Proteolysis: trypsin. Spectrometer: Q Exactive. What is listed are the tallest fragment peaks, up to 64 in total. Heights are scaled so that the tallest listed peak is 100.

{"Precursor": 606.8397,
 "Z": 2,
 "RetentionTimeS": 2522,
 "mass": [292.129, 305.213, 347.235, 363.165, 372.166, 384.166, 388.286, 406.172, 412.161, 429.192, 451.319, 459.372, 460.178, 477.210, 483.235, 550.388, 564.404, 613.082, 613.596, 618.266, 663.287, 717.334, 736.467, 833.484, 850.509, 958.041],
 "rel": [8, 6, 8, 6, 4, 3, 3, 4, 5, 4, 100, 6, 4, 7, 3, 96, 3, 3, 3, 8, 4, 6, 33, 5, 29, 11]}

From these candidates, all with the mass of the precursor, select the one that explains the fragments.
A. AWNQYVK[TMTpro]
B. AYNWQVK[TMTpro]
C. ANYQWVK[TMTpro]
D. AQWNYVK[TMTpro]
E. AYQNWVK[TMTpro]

Candidate E, AYQNWVK[TMTpro].

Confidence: highly likely
Labelled peaks: y1 451.319; y2 550.388; y3 736.467; y4 850.509; int(YQ) 292.129; b4 477.210; cleaved tag 305.213; b3 363.165; y4-17 833.484; b5 663.287; int(YQN) 406.172; b4-17 460.178